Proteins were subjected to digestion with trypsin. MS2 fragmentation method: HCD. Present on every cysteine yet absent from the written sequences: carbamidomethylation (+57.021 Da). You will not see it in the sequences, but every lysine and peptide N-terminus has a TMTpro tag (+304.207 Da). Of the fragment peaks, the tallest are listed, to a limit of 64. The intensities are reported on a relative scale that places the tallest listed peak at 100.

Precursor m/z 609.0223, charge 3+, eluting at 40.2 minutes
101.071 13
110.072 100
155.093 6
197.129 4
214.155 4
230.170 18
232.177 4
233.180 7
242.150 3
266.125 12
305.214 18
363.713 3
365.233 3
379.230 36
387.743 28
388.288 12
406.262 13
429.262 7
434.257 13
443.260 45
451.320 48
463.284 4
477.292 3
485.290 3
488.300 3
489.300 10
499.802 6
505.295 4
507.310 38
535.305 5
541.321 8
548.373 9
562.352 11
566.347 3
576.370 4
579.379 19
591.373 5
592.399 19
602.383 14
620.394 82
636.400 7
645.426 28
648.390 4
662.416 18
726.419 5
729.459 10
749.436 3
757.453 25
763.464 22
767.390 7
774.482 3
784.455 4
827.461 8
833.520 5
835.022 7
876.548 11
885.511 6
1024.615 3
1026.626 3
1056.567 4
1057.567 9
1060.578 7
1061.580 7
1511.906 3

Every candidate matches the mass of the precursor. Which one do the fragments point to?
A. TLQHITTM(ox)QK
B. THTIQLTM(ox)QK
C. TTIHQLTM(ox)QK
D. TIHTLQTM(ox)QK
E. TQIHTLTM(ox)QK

Option C, TTIHQLTM(ox)QK.

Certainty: 99%
Interpreted peaks: 101.071 -> imm(Q), 110.072 -> imm(H), 214.155 -> int(QL-CO), 242.150 -> int(QL), 266.125 -> int(HQ), 305.214 -> whole tag, 363.713 -> y3^2, 379.230 -> b4^2, 406.262 -> b1, 434.257 -> b5-H2O^2, 443.260 -> b5^2, 451.320 -> y1, 489.300 -> b2-H2O, 499.802 -> b6^2, 507.310 -> b2, 541.321 -> b7-H2O^2, 562.352 -> y2-NH3, 579.379 -> y2, 592.399 -> a3, 602.383 -> b3-H2O, 620.394 -> b3, 662.416 -> y3-CH4SO, 726.419 -> y3, 729.459 -> a4, 757.453 -> b4, 763.464 -> y4-CH4SO, 827.461 -> y4, 876.548 -> y5-CH4SO, 885.511 -> b5